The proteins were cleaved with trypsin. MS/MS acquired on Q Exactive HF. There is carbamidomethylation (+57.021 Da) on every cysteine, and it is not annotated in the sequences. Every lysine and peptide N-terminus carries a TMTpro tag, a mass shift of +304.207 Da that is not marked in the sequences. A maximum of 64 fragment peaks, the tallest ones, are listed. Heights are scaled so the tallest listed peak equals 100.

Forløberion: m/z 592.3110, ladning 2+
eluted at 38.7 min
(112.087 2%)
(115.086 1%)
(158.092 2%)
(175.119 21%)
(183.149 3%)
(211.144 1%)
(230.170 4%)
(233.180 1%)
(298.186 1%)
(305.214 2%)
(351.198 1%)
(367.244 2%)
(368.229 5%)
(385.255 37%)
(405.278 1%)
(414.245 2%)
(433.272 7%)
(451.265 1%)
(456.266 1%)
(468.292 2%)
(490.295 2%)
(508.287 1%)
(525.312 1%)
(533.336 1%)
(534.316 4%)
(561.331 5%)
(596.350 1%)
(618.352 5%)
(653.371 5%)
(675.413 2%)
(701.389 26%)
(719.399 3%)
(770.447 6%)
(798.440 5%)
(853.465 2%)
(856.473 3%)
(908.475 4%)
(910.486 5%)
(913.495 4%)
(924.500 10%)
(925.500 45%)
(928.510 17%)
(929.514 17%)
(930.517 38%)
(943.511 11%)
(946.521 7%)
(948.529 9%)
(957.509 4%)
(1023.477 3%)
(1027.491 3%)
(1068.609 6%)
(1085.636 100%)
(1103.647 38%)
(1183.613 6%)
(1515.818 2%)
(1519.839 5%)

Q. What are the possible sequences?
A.
#1 QGAGT[+79.9663]PLR - 99%

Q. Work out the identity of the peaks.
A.
112.087  Imm-R-17
158.092  y1-17
175.119  y1
305.214  intact tag
367.244  y3-18
368.229  y3-17
385.255  y3
405.278  a1
433.272  b1
468.292  y4-98
490.295  b2
525.312  y5-98
533.336  a3
561.331  b3
596.350  y6-98
618.352  b4
653.371  y7-98
701.389  b5-98
798.440  b6-98
1183.613  parent

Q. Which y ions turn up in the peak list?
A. y1 and y3.

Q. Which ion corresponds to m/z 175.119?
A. Identity of m/z 175.119: y1 - the last residue (R), charge 1+.

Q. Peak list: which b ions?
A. b1, b2, b3 and b4.

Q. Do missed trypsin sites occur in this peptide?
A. Count: 0.